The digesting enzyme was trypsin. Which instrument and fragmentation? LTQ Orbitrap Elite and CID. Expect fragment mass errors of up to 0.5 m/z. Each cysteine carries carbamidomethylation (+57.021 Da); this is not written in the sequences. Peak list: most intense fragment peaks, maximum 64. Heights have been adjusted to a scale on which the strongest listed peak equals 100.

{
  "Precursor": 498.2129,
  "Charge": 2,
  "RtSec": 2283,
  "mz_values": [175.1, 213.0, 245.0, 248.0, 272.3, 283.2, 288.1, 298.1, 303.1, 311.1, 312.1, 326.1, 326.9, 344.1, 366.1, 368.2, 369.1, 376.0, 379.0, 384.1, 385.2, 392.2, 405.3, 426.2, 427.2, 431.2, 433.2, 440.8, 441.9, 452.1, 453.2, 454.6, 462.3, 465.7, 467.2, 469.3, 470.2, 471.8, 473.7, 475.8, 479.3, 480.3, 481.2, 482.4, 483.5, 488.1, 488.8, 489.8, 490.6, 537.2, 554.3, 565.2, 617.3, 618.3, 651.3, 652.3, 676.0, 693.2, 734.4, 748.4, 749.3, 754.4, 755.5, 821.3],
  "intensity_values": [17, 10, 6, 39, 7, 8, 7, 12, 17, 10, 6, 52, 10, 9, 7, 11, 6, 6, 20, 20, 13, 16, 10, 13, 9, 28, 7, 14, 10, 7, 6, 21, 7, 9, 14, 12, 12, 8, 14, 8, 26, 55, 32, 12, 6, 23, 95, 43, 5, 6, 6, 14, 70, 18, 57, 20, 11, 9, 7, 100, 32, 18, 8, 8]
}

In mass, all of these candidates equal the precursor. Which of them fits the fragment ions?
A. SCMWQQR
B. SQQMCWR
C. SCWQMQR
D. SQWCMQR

A.

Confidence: 99%
Peak identities:
- 748.4: y5
- 488.8: precursor-H2O 2+
- 617.3: y4
- 248.0: b2
- 749.3: y5 isotope
- 431.2: y3
- 379.0: b3
- 618.3: y4 isotope
- 303.1: y2
- 175.1: y1
- 565.2: b4
- 693.2: b5
- 821.3: b6
- 537.2: a4